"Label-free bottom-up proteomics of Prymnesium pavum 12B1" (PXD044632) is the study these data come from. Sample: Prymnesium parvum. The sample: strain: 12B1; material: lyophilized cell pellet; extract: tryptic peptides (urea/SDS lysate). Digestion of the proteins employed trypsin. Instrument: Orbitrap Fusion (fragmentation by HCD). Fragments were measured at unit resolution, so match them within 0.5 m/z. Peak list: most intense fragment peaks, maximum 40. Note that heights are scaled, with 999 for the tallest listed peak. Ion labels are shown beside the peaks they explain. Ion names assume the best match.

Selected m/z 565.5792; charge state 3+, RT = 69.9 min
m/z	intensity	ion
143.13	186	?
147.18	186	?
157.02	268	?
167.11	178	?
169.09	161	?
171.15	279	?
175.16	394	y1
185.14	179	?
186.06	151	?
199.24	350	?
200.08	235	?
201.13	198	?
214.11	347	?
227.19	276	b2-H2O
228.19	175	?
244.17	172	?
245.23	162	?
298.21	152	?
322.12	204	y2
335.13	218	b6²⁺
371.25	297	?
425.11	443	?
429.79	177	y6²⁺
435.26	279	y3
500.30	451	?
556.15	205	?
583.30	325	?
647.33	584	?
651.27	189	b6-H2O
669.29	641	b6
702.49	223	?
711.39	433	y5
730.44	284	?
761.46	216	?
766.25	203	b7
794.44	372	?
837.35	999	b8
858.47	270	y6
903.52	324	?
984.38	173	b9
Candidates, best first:
- MLGHDDPAFM[Oxidation]ELM[Oxidation]R: 99%
Modified residues: oxidation on M10 and oxidation on M13 | Molecular formula: C71H111N19O23S3 | Monoisotopic mass: 1693.7262 Da | Mass error: -6.2 ppm | Share of listed intensity explained: 39% | Backbone bonds with an ion: 7 of 13 | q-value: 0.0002 | From protein: Citrate synthase (AB1Y20_017497, A0AB34JKF2) | Taxon: Prymnesium parvum | Order taken from the database: M1-D6, M10-E11